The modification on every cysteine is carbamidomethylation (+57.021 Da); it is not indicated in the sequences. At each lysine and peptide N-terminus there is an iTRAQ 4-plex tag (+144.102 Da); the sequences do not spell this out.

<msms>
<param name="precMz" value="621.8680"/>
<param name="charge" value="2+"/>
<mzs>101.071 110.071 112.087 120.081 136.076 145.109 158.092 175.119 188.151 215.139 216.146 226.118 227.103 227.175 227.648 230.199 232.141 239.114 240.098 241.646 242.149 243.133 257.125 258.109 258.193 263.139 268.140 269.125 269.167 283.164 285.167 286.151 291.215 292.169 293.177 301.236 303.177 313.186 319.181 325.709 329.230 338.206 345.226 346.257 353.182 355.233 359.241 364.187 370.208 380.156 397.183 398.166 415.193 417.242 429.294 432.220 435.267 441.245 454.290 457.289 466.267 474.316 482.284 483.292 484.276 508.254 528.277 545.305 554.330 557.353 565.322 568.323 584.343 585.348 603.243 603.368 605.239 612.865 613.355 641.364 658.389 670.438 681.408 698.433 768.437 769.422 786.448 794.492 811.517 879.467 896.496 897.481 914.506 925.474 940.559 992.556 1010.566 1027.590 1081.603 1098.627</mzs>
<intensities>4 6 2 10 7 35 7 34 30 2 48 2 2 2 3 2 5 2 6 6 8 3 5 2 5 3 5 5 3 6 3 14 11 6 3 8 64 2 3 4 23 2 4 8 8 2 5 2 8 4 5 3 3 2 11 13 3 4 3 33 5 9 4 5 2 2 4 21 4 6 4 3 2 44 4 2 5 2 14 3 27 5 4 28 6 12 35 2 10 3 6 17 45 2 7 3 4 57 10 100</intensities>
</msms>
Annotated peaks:
mz,ion
175.119,y1
303.177,y2
432.220,y3
545.305,y4
658.389,y5
786.448,y6
914.506,y7
1027.590,y8
216.146,b1
329.230,b2
457.289,b3
585.348,b4
698.433,b5
811.517,b6
940.559,b7
158.092,y1-NH3
285.167,y2-H2O
286.151,y2-NH3
415.193,y3-NH3
528.277,y4-NH3
641.364,y5-NH3
768.437,y6-H2O
769.422,y6-NH3
896.496,y7-H2O
897.481,y7-NH3
1010.566,y8-NH3
568.323,b4-NH3
681.408,b5-NH3
794.492,b6-NH3
188.151,a1
301.236,a2
429.294,a3
557.353,a4
670.438,a5
612.865,precursor-H2O^2+
613.355,precursor-NH3^2+
215.139,int LE-CO
227.175,int LL
240.098,int EQ-H2O
242.149,int LQ
243.133,int LE
257.125,int QQ
258.109,int EQ
355.233,int QLL
370.208,int LQQ
483.292,int LQQL
484.276,int QLLE
101.071,imm. Q
112.087,imm. R-NH3
145.109,whole tag
Possible peptides:
* ALQQLLEQR 99%
Formula: C51[13C]3H95N16[15N]O16 | Calculated monoisotopic mass: 1241.7214 Da | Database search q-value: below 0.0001 | Species: Mus musculus | Order not fixed by the main ion series: none

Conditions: Biological source: Mus musculus. Experimental condition: material: sperm; itraq mix: Cmtm4 knockout and wild type. Proteins were digested with trypsin. The instrument in this experiment was Q Exactive.